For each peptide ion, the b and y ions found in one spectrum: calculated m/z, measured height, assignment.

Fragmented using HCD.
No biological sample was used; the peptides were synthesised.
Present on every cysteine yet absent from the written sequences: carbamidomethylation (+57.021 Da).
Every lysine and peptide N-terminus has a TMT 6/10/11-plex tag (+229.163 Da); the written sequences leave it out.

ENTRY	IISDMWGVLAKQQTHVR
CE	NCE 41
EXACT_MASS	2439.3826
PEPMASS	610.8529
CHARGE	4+
m/z 175.119 intensité 19 = y_1
m/z 274.187 intensité 3 = y_2
m/z 343.254 intensité 30 = b_1
m/z 411.246 intensité 6 = y_3
m/z 456.338 intensité 16 = b_2
m/z 512.294 intensité 5 = y_4
m/z 543.370 intensité 9 = b_3
m/z 563.338 intensité 5 = y_7^2+
m/z 598.857 intensité 11 = y_8^2+
m/z 655.399 intensité 14 = y_9^2+
m/z 658.397 intensité 100 = b_4
m/z 704.933 intensité 4 = y_10^2+
m/z 733.444 intensité 12 = y_11^2+
m/z 768.411 intensité 5 = y_6
m/z 789.438 intensité 23 = b_5
m/z 975.517 intensité 2 = b_6
m/z 1032.539 intensité 8 = b_7
m/z 1196.706 intensité 1 = y_8

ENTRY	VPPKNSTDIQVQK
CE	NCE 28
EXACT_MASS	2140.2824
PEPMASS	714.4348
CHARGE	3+
m/z 329.239 intensité 62 = b_1
m/z 376.276 intensité 24 = y_1
m/z 426.291 intensité 3 = b_2
m/z 440.805 intensité 1 = b_4^2+
m/z 497.826 intensité 2 = b_5^2+
m/z 504.334 intensité 22 = y_2
m/z 541.342 intensité 3 = b_6^2+
m/z 591.866 intensité 2 = b_7^2+
m/z 603.403 intensité 16 = y_3
m/z 649.379 intensité 30 = b_8^2+
m/z 705.922 intensité 6 = b_9^2+
m/z 731.461 intensité 14 = y_4
m/z 769.951 intensité 11 = b_10^2+
m/z 809.980 intensité 4 = y_10^2+
m/z 819.485 intensité 4 = b_11^2+
m/z 844.545 intensité 19 = y_5
m/z 858.506 intensité 19 = y_11^2+
m/z 883.514 intensité 1 = b_12^2+
m/z 907.033 intensité 100 = y_12^2+
m/z 959.572 intensité 5 = y_6
m/z 1060.620 intensité 3 = y_7
m/z 1147.652 intensité 4 = y_8
m/z 1261.695 intensité 4 = y_9
m/z 1297.752 intensité 2 = b_8

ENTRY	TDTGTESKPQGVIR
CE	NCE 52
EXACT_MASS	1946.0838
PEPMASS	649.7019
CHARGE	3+
m/z 175.119 intensité 100 = y_1
m/z 288.203 intensité 11 = y_2
m/z 331.218 intensité 20 = b_1
m/z 387.271 intensité 5 = y_3
m/z 444.293 intensité 13 = y_4
m/z 446.245 intensité 58 = b_2
m/z 547.292 intensité 9 = b_3
m/z 557.351 intensité 1 = y_8^2+
m/z 572.352 intensité 3 = y_5
m/z 604.314 intensité 13 = b_4
m/z 639.851 intensité 4 = b_8^2+
m/z 669.404 intensité 22 = y_6
m/z 688.377 intensité 2 = b_9^2+
m/z 705.362 intensité 7 = b_5
m/z 752.406 intensité 1 = b_10^2+
m/z 834.404 intensité 9 = b_6
m/z 921.436 intensité 5 = b_7

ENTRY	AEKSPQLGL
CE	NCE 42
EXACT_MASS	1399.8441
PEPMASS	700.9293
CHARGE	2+
m/z 132.102 intensité 4 = y_1
m/z 189.123 intensité 9 = y_2
m/z 301.207 intensité 26 = b_1
m/z 302.207 intensité 5 = y_3
m/z 430.250 intensité 38 = b_2
m/z 437.774 intensité 45 = b_4^2+
m/z 486.308 intensité 7 = y_7^2+
m/z 527.319 intensité 9 = y_5
m/z 550.329 intensité 100 = b_6^2+
m/z 550.829 intensité 66 = y_8^2+
m/z 606.871 intensité 11 = b_7^2+
m/z 614.351 intensité 2 = y_6
m/z 635.382 intensité 7 = b_8^2+
m/z 787.508 intensité 6 = b_3
m/z 874.540 intensité 5 = b_4
m/z 971.609 intensité 3 = y_7
m/z 1099.651 intensité 2 = b_6
m/z 1100.651 intensité 4 = y_8

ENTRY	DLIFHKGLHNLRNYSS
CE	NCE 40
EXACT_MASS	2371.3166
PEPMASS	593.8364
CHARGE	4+
m/z 106.050 intensité 17 = y_1
m/z 193.082 intensité 9 = y_2
m/z 345.197 intensité 65 = b_1
m/z 404.922 intensité 38 = b_6^3+
m/z 423.929 intensité 49 = b_7^3+
m/z 428.250 intensité 21 = b_5^2+
m/z 458.281 intensité 85 = b_2
m/z 461.624 intensité 11 = b_8^3+
m/z 495.741 intensité 17 = y_8^2+
m/z 506.618 intensité 3 = y_11^3+
m/z 507.310 intensité 14 = b_9^3+
m/z 545.324 intensité 17 = b_10^3+
m/z 571.365 intensité 100 = b_3
m/z 583.019 intensité 7 = b_11^3+
m/z 601.327 intensité 7 = y_13^3+
m/z 606.879 intensité 25 = b_6^2+
m/z 626.289 intensité 11 = y_5
m/z 635.053 intensité 4 = b_12^3+
m/z 635.390 intensité 42 = b_7^2+
m/z 673.067 intensité 11 = b_13^3+
m/z 691.932 intensité 28 = b_8^2+
m/z 718.434 intensité 84 = b_4
m/z 739.373 intensité 20 = y_6
m/z 759.423 intensité 15 = y_11^2+
m/z 827.952 intensité 12 = y_12^2+
m/z 853.416 intensité 43 = y_7
m/z 855.493 intensité 7 = b_5
m/z 901.487 intensité 4 = y_13^2+
m/z 990.475 intensité 25 = y_8
m/z 1160.581 intensité 13 = y_10

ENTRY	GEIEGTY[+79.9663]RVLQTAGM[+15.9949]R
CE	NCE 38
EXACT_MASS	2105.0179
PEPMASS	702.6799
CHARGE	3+
m/z 175.119 intensité 80 = y_1
m/z 287.192 intensité 16 = b_1
m/z 379.176 intensité 11 = y_3
m/z 416.234 intensité 59 = b_2
m/z 450.213 intensité 7 = y_4
m/z 529.318 intensité 52 = b_3
m/z 551.261 intensité 18 = y_5
m/z 608.284 intensité 64 = b_8^2+
m/z 657.818 intensité 26 = b_9^2+
m/z 658.361 intensité 100 = b_4
m/z 679.319 intensité 16 = y_6
m/z 714.360 intensité 71 = b_10^2+
m/z 715.382 intensité 29 = b_5
m/z 724.839 intensité 17 = y_12^2+
m/z 778.390 intensité 54 = b_11^2+
m/z 792.403 intensité 14 = y_7
m/z 816.430 intensité 22 = b_6
m/z 828.913 intensité 28 = b_12^2+
m/z 864.432 intensité 22 = b_13^2+
m/z 892.943 intensité 46 = b_14^2+
m/z 1059.460 intensité 5 = b_7

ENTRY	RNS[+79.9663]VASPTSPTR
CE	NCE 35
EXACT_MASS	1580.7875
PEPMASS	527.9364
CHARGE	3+
m/z 175.119 intensité 35 = y_1
m/z 193.639 intensité 10 = b_1^2+
m/z 250.661 intensité 21 = b_2^2+
m/z 329.680 intensité 28 = y_6^2+
m/z 334.160 intensité 39 = b_3^2+
m/z 383.694 intensité 5 = b_4^2+
m/z 419.213 intensité 36 = b_5^2+
m/z 460.251 intensité 16 = y_4
m/z 462.729 intensité 15 = b_6^2+
m/z 561.299 intensité 19 = y_5
m/z 658.352 intensité 100 = y_6
m/z 745.384 intensité 60 = y_7
m/z 816.421 intensité 46 = y_8
m/z 915.489 intensité 26 = y_9

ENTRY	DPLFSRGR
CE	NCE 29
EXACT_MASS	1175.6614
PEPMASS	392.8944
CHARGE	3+
m/z 175.119 intensité 2 = y_1
m/z 232.140 intensité 2 = y_2
m/z 238.140 intensité 1 = y_4^2+
m/z 311.675 intensité 2 = y_5^2+
m/z 345.197 intensité 42 = b_1
m/z 416.743 intensité 100 = y_7^2+
m/z 442.250 intensité 9 = b_2
m/z 555.334 intensité 6 = b_3
m/z 622.342 intensité 1 = y_5

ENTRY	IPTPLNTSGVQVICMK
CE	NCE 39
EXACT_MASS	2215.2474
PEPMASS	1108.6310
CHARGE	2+
m/z 343.254 intensité 100 = b_1
m/z 376.276 intensité 33 = y_1
m/z 440.307 intensité 7 = b_2
m/z 507.316 intensité 19 = y_2
m/z 541.355 intensité 21 = b_3
m/z 667.347 intensité 44 = y_3
m/z 751.492 intensité 4 = b_5
m/z 780.431 intensité 34 = y_4
m/z 838.457 intensité 2 = y_13^2+
m/z 865.534 intensité 4 = b_6
m/z 879.499 intensité 17 = y_5
m/z 937.508 intensité 1 = y_15^2+
m/z 966.582 intensité 1 = b_7
m/z 1007.558 intensité 17 = y_6
m/z 1053.614 intensité 1 = b_8
m/z 1106.626 intensité 4 = y_7
m/z 1110.636 intensité 3 = b_9
m/z 1163.648 intensité 10 = y_8
m/z 1209.704 intensité 3 = b_10
m/z 1250.680 intensité 10 = y_9
m/z 1337.763 intensité 3 = b_11
m/z 1351.728 intensité 6 = y_10
m/z 1436.831 intensité 2 = b_12
m/z 1465.770 intensité 5 = y_11
m/z 1578.854 intensité 1 = y_12
m/z 1675.907 intensité 4 = y_13
m/z 1874.008 intensité 3 = y_15

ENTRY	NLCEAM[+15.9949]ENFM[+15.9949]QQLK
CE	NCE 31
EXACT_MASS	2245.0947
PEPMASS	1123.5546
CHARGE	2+
m/z 344.213 intensité 40 = b_1
m/z 376.276 intensité 100 = y_1
m/z 457.297 intensité 40 = b_2
m/z 489.360 intensité 40 = y_2
m/z 617.328 intensité 20 = b_3
m/z 617.418 intensité 20 = y_3
m/z 746.370 intensité 60 = b_4
m/z 817.408 intensité 40 = b_5

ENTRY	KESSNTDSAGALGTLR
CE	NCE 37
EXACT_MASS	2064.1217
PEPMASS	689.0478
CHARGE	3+
m/z 175.119 intensité 36 = y_1
m/z 288.203 intensité 4 = y_2
m/z 294.218 intensité 6 = b_1^2+
m/z 358.739 intensité 21 = b_2^2+
m/z 389.251 intensité 3 = y_3
m/z 402.255 intensité 13 = b_3^2+
m/z 445.771 intensité 12 = b_4^2+
m/z 446.272 intensité 17 = y_4
m/z 502.792 intensité 26 = b_5^2+
m/z 553.316 intensité 12 = b_6^2+
m/z 559.356 intensité 13 = y_5
m/z 587.428 intensité 5 = b_1
m/z 610.830 intensité 100 = b_7^2+
m/z 630.393 intensité 7 = y_6
m/z 654.346 intensité 33 = b_8^2+
m/z 687.415 intensité 31 = y_7
m/z 689.864 intensité 17 = b_9^2+
m/z 716.471 intensité 2 = b_2
m/z 718.375 intensité 62 = b_10^2+
m/z 753.894 intensité 47 = b_11^2+
m/z 758.452 intensité 19 = y_8
m/z 803.503 intensité 2 = b_3
m/z 810.436 intensité 9 = b_12^2+
m/z 838.946 intensité 7 = b_13^2+
m/z 845.484 intensité 61 = y_9
m/z 889.470 intensité 3 = b_14^2+
m/z 890.535 intensité 2 = b_4
m/z 946.012 intensité 16 = b_15^2+
m/z 960.511 intensité 20 = y_10
m/z 1004.578 intensité 5 = b_5
m/z 1061.559 intensité 10 = y_11
m/z 1175.601 intensité 6 = y_12
m/z 1220.652 intensité 3 = b_7
m/z 1262.634 intensité 6 = y_13
m/z 1307.684 intensité 1 = b_8
m/z 1349.666 intensité 9 = y_14
m/z 1435.743 intensité 1 = b_10
m/z 1478.708 intensité 6 = y_15
m/z 1506.780 intensité 1 = b_11

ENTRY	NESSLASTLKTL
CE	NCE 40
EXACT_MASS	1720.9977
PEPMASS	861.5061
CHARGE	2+
m/z 344.213 intensité 89 = b_1
m/z 473.256 intensité 92 = b_2
m/z 560.288 intensité 57 = b_3
m/z 590.407 intensité 73 = y_3
m/z 647.320 intensité 100 = b_4
m/z 703.492 intensité 31 = y_4
m/z 745.435 intensité 42 = b_10^2+
m/z 760.404 intensité 82 = b_5
m/z 795.959 intensité 9 = b_11^2+
m/z 804.539 intensité 22 = y_5
m/z 831.441 intensité 81 = b_6
m/z 891.571 intensité 36 = y_6
m/z 918.473 intensité 44 = b_7
m/z 962.608 intensité 29 = y_7
m/z 1019.521 intensité 28 = b_8
m/z 1075.692 intensité 9 = y_8
m/z 1132.605 intensité 18 = b_9
m/z 1162.724 intensité 7 = y_9
m/z 1249.756 intensité 12 = y_10
m/z 1378.799 intensité 5 = y_11

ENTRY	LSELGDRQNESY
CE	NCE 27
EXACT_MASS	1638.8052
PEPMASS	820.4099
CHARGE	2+
m/z 182.081 intensité 4 = y_1
m/z 269.113 intensité 6 = y_2
m/z 343.254 intensité 35 = b_1
m/z 430.286 intensité 11 = b_2
m/z 500.785 intensité 16 = b_7^2+
m/z 559.329 intensité 41 = b_3
m/z 564.814 intensité 10 = b_8^2+
m/z 621.836 intensité 10 = b_9^2+
m/z 640.257 intensité 4 = y_5
m/z 672.413 intensité 23 = b_4
m/z 686.357 intensité 76 = b_10^2+
m/z 729.434 intensité 11 = b_5
m/z 729.873 intensité 40 = b_11^2+
m/z 796.358 intensité 89 = y_6
m/z 844.461 intensité 100 = b_6
m/z 968.407 intensité 21 = y_8
m/z 1000.562 intensité 7 = b_7
m/z 1081.491 intensité 36 = y_9
m/z 1210.533 intensité 14 = y_10
m/z 1297.566 intensité 61 = y_11